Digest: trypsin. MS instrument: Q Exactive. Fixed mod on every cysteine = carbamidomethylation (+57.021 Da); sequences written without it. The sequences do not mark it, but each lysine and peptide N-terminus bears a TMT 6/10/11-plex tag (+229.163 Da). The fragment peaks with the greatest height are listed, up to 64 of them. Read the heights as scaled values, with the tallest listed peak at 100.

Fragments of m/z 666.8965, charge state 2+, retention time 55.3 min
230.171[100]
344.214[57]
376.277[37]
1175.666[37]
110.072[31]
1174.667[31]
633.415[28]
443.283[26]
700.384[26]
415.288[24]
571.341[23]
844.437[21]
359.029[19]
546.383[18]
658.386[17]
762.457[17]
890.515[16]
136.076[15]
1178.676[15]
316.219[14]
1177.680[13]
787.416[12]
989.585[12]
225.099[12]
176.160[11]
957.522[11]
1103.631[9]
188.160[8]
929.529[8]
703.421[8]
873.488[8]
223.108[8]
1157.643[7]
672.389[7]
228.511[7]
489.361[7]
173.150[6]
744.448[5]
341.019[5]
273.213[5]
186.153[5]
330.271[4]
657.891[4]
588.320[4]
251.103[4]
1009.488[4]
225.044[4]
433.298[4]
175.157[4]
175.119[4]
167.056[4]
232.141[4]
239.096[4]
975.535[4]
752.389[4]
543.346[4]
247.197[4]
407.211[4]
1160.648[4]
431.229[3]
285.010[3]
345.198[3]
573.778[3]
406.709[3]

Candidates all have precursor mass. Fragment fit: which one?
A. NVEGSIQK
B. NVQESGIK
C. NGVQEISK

The answer is B. Totals of matched b and y ions: 6 for A, 14 for B and 4 for C.

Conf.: near certain, 99%
Labelled peaks: y(1) 376.28; y(2) 489.36; y(3) 546.38; y(4) 633.42; y(5) 762.46; y(6) 890.52; y(7) 989.59; b(1) 344.21; b(2) 443.28; b(3) 571.34; b(4) 700.38; b(5) 787.42; b(6) 844.44; b(7) 957.52; y(5)-H2O 744.45; y(6)-NH3 873.49; a(1) 316.22; a(2) 415.29; a(3) 543.35; a(4) 672.39; a(7) 929.53; precursor-H2O++ 657.89; precursor-NH3++ 658.39; cleaved tag 230.17